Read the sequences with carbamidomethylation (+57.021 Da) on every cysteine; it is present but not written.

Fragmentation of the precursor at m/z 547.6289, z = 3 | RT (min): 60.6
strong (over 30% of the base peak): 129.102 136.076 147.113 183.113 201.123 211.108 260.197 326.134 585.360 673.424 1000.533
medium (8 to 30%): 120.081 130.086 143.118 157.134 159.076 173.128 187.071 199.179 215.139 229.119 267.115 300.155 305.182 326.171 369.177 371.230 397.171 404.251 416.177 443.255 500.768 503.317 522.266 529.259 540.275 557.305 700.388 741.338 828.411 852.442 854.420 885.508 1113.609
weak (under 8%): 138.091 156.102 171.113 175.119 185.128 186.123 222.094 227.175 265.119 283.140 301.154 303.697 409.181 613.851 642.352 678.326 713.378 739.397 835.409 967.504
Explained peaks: y1 at 147.113, y2 at 260.197, y5 at 585.360, y6 at 700.388, y8 at 885.508, y8^2 at 443.255, y9 at 1000.533, y9^2 at 500.768, y10 at 1113.609, y10^2 at 557.305, y11^2 at 613.851, b2 at 229.119, y1-H2O at 129.102, y1-NH3 at 130.086, y3-H2O at 371.230, b2-H2O at 211.108, b3-H2O at 326.134, b4-H2O at 397.171, a2 at 201.123, AI-CO internal at 157.134, DA-CO internal at 159.076, AI internal at 185.128, GK internal at 186.123, DA internal at 187.071, II-CO internal at 199.179, II internal at 227.175, DAI internal at 300.155, PVE internal at 326.171, DGKD internal at 416.177
First choice: EVDAIIDGKDPVEIK [99%]
Theoretical neutral mass: 1639.8669 Da; Bonds covered: 9 of 14; Source protein: Transketolase (tkt, A0AAX1K0X2); Residues: 324-338; Organism: Streptococcus mutans
Probably mixed in: TTHSIPESLGIVVGTK [z=3] - y3 at 305.182, y4 at 404.251, y5 at 503.317, b5 at 540.275, y7 at 673.424

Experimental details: Taxonomy: Streptococcus mutans serotype C. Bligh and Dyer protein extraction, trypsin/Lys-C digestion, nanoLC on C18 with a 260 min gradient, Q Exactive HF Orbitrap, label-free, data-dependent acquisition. Recorded for this sample: material: cytoplasmic membrane; medium: Terleckyj defined medium; genotype: srtA deletion. Peptides were produced with trypsin as the protease. These spectra were measured on Q Exactive HF.